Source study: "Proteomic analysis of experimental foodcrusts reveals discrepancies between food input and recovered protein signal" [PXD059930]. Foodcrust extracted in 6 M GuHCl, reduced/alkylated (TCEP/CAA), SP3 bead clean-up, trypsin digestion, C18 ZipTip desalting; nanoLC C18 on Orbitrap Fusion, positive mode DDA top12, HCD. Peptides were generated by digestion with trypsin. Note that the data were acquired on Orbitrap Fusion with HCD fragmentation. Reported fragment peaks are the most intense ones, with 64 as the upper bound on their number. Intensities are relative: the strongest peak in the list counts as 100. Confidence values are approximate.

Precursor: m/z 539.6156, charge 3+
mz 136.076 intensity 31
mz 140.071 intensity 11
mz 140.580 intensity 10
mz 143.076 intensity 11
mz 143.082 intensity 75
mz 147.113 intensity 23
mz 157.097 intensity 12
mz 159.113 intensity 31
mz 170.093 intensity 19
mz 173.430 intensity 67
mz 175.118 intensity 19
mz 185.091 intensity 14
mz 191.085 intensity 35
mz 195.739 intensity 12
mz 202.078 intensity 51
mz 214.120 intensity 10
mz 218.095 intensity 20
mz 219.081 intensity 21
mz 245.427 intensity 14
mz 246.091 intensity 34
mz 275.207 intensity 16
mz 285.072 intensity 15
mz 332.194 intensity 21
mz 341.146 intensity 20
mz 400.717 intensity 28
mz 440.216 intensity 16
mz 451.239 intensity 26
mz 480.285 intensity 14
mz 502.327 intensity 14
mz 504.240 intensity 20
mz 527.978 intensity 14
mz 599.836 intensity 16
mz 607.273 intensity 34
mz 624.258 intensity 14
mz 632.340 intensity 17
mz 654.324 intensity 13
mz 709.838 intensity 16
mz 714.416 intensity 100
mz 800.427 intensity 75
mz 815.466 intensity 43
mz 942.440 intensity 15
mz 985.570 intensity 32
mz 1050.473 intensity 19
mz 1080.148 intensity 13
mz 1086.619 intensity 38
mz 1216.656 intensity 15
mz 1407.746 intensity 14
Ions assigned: 147.113 = y1 | 157.097 = b2 | 275.207 = y2 | 341.146 = int. PDQ | 440.216 = int. PDQV | 502.327 = y4 | 714.416 = y6 | 815.466 = y7 | 985.570 = y9 | 1086.619 = y10
Leading candidate: GVNMETGLTPDQVKK (secure, 99%)
PTMs: none
Formula: C68H117N19O24S
Calculated mass: 1615.8240 Da
Precursor error: +0.6 ppm
Explained intensity: 26%
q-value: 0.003
Protein match: Calcium-transporting ATPase (atp2a1l, A0A1S3NFL1)
Residues: 17-31
Organism: Salmo salar
Precursor neutral mass: 1615.825 Da
Cleavage: one end was not made by the enzyme